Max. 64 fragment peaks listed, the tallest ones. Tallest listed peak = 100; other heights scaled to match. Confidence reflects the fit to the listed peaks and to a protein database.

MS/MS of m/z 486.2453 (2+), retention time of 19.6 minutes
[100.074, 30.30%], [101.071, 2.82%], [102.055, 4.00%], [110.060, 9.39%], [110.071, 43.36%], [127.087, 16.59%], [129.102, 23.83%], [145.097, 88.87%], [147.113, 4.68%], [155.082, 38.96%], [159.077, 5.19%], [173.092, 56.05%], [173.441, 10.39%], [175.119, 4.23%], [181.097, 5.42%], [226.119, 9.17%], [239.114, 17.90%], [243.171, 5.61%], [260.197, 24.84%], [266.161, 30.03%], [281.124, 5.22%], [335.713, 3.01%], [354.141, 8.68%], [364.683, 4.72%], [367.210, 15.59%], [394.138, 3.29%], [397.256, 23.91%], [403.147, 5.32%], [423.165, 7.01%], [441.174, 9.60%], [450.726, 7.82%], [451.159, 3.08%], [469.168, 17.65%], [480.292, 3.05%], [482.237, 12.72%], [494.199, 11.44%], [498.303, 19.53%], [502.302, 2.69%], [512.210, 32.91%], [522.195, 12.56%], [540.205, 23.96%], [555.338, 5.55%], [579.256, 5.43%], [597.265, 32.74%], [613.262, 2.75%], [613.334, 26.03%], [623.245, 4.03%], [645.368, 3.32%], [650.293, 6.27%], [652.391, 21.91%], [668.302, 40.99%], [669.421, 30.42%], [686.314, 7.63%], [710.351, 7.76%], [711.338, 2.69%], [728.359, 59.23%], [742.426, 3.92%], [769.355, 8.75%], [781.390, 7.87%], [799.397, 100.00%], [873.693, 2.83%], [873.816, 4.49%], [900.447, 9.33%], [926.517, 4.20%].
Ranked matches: {"ATADDTHKL": "99%"}
PTMs: none
Formula: C40H66N12O16
Error: +4.2 ppm
Backbone bonds with an ion: 7 of 8
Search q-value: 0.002
Source protein: Erbin (ERBIN, Q96RT1)
Species: Homo sapiens
Measured neutral mass: 970.476 Da
Matched peaks: y7 799.397; a2 145.097; y6 728.359; b2 173.092; immonium H 110.071; b2-H2O 155.082; int HK 266.161; y5 613.334; y2 260.197; y3 397.256; y4 498.303; int TH 239.114; int DDTH 469.168; int THK 367.210; int DTHK 482.237; y8 900.447; b3-H2O 226.119; int DTH 354.141; y7-H2O 781.390; y8(2+) 450.726; y6-H2O 710.351; y2-NH3 243.171; int TADD 403.147; y6(2+) 364.683; y4-H2O 480.292; y6-NH3 711.338

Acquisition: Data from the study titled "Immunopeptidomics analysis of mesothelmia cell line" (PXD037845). Sample source (organism): Homo sapiens. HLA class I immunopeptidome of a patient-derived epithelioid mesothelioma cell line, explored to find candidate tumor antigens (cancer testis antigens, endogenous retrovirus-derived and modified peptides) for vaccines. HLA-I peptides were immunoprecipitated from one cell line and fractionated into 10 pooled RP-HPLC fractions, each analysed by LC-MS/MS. Cryomilled cells lysed in IGEPAL buffer; HLA-I complexes captured with W6/32 antibody, eluted with 10% acetic acid, RP-HPLC fractionated into 48 fractions concatenated to 10; nanoLC C18 Orbitrap Fusion DDA, HCD, no enzyme. These are peptides measured without any protease digest. MS used: Orbitrap Fusion.